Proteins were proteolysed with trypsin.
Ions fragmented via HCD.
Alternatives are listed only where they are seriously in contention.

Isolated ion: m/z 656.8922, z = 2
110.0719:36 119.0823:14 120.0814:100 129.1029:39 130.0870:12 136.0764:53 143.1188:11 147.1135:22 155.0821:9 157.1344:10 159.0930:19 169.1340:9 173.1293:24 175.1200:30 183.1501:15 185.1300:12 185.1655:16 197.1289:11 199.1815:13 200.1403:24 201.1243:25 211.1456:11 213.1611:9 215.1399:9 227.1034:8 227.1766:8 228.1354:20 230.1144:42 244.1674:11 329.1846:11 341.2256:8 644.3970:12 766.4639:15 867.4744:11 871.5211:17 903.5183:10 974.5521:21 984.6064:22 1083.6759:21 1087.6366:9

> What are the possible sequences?
- TQVINIWGLLR 0.99

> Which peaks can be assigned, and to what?
y1 175.1200
y5 644.3970
y7 871.5211
y8 984.6064
y9 1083.6759
b2 230.1144
b3 329.1846
imm. W 159.0930